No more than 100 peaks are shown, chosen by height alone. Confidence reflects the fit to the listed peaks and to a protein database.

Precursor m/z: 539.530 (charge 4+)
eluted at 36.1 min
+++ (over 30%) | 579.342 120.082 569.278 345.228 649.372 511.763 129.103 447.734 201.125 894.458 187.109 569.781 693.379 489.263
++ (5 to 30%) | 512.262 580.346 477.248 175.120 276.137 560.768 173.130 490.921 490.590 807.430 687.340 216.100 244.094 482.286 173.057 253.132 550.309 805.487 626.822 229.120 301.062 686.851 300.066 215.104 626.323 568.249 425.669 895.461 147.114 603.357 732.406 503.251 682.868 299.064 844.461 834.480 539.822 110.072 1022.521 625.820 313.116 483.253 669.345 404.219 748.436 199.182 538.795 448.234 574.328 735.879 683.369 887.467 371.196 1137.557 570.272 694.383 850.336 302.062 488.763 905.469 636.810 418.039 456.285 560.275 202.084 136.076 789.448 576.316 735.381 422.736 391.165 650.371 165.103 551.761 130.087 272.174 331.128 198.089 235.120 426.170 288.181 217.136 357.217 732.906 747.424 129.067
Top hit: LKDVFQSSLDGASNNPHGLR (0.99)
Modifications: none | Formula: C92H147N29O31 | Monoisotopic mass: 2154.0818 Da | Bonds covered: 15 of 19 | Species: Homo sapiens | Precursor neutral mass: 2154.091 Da | Residues the ladder does not order: L1-D3, Q6-S7, G18-L19
Peak identities: 110.072 imm. H, 120.082 imm. F, 129.067 GA internal, 173.057 DG internal, 173.130 SL-CO internal, 175.120 y1, 187.109 DV-CO internal, 198.089 QS-H2O internal, 201.125 SL internal, 202.084 SN internal, 215.104 DV internal, 216.100 QS internal, 229.120 LD internal, 235.120 PH internal, 244.094 DGA internal, 276.137 FQ internal, 331.128 DGAS internal, 345.228 y3, 357.217 b3, 404.219 y7 2+, 447.734 y8 2+, 448.234 y8 2+ 13C, 456.285 b4, 482.286 y4, 483.253 y9 2+, 503.251 y10-NH3 2+, 511.763 y10 2+, 512.262 y10 2+ 13C, 560.275 y11-H2O 2+, 560.768 y11-NH3 2+, 569.278 y11 2+, 569.781 y11 2+ 13C, 579.342 y5, 580.346 y5 13C, 603.357 b5, 625.820 y12 2+, 626.323 y12 2+ 13C, 626.822 y12 2+ 13C2, 669.345 y13 2+, 693.379 y6, 694.383 y6 13C, 807.430 y7, 887.467 b8-H2O, 894.458 y8, 895.461 y8 13C, 905.469 b8, 1022.521 y10, 1137.557 y11

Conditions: The sample under study is from Homo sapiens. Fragmentation type: HCD.